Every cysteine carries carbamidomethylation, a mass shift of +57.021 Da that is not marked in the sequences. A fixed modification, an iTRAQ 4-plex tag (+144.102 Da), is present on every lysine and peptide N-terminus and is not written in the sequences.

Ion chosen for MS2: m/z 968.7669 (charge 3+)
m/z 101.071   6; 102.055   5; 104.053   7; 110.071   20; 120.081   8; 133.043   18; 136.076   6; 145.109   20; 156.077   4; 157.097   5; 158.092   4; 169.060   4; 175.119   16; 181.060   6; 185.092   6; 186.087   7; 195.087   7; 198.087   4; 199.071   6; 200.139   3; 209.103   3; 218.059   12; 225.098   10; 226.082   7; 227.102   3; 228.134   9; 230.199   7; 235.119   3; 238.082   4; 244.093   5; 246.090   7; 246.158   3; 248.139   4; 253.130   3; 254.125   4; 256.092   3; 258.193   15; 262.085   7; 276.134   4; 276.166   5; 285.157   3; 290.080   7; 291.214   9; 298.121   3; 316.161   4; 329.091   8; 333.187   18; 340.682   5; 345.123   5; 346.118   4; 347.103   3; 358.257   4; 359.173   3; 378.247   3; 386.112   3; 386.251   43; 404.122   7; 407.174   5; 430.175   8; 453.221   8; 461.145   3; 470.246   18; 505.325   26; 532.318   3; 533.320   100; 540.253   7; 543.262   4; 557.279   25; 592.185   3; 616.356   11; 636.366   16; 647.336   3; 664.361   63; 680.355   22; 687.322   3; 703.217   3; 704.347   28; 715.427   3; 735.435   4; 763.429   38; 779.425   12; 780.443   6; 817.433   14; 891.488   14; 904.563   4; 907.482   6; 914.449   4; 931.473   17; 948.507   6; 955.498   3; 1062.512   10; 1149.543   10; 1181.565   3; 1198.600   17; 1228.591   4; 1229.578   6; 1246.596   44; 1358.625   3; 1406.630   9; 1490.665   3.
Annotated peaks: 175.119 = y1, 276.166 = y2, 333.187 = y3, 470.246 = y4, 557.279 = y5, 704.347 = y6, 817.433 = y7, 931.473 = y8, 1062.512 = y9, 1149.543 = y10, 1246.596 = y11, 1406.630 = y12, 258.193 = b1, 386.251 = b2, 533.320 = b3, 664.361 = b4, 763.429 = b5, 891.488 = b6, 948.507 = b7, 158.092 = y1-NH3, 316.161 = y3-NH3, 453.221 = y4-NH3, 540.253 = y5-NH3, 687.322 = y6-NH3, 914.449 = y8-NH3, 1228.591 = y11-H2O, 1229.578 = y11-NH3, 647.336 = b4-NH3, 230.199 = a1, 358.257 = a2, 505.325 = a3, 636.366 = a4, 735.435 = a5, 157.097 = internal PS-CO, 185.092 = internal PS, 186.087 = internal QG, 195.087 = internal HG, 200.139 = internal VQ-CO, 218.059 = internal GC, 225.098 = internal SH, 226.082 = internal EN-H2O, 228.134 = internal VQ, 244.093 = internal EN, 246.090 = internal MN, 248.139 = internal QF-CO, 262.085 = internal NM(ox), 276.134 = internal QF, 285.157 = internal VQG, 290.080 = internal CE, 329.091 = internal GCE-H2O, 345.123 = internal CPS, 346.118 = internal QGC, 347.103 = internal GCE, 359.173 = internal MVQ, 386.112 = internal CEN-H2O, 404.122 = internal CEN, 407.174 = internal QFM, 430.175 = internal PSMN, 461.145 = internal GCEN, 543.262 = internal PSMNL, 101.071 = imm Q, 102.055 = imm E, 104.053 = imm M, 110.071 = imm H, 120.081 = imm F, 133.043 = imm C(cam), 145.109 = tag ion
Peptide: LQFMVQGCENM(ox)CPSMNLFSHGTR
ID confidence: confident
Close rivals: none in contention
Mods: oxidation on M11
Calculated mass: 2903.2767 Da
Mass error: +0.7 ppm
Explained intensity: 82%
Protein match: Acrosomal protein SP-10 (Acrv1, P50289)
Location: 224-246
Neutral mass: 2903.279 Da
Residues whose order the peaks leave open: C8-M11

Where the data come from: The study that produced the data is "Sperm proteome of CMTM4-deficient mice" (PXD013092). organism=Mus musculus. Digestion: trypsin. Mass spectrometer: Q Exactive.